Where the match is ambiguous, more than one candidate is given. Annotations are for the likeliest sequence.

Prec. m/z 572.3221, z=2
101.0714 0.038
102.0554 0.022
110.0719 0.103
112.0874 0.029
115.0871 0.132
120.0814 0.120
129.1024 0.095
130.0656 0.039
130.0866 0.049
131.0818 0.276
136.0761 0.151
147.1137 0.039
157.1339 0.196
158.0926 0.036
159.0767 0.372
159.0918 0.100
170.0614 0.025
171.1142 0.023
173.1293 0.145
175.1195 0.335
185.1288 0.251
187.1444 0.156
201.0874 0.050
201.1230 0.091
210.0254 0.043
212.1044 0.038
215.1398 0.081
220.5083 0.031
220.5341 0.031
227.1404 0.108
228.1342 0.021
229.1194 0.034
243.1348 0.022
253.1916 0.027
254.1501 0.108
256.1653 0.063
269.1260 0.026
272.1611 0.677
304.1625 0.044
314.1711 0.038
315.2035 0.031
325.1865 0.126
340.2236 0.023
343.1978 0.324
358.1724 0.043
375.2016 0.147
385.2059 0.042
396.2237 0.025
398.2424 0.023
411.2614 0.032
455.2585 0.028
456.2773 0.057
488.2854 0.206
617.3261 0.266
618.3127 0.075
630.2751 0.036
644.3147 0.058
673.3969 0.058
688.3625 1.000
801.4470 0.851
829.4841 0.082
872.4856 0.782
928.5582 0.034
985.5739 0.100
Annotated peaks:
y1	175.1195
y2	304.1625
y3	375.2016
y4	488.2854
y5	617.3261
y6	688.3625
y7	801.4470
y8	872.4856
y9	985.5739
b2	159.0767
b3	272.1611
b4	343.1978
b5	456.2773
y1-NH3	158.0926
y3-NH3	358.1724
b3-H2O	254.1501
b4-H2O	325.1865
a2	131.0818
a4	315.2035
int. AL-CO	157.1339
int. AL	185.1288
int. AE	201.0874
int. EL-CO	215.1398
int. EL	243.1348
int. ALA	256.1653
int. LAE	314.1711
int. ALAE	385.2059
immonium E	102.0554
immonium R-NH3	112.0874
Call: SALALAELAER
Conf.: secure
PTMs: none; Elemental formula: C49H86N14O17; Mass error: +0.1 ppm; Cleavages seen: 9 of 10; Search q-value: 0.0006

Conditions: Digestion: trypsin. Acquired on Orbitrap Fusion. Note that fragments of known charge are reported as if singly charged.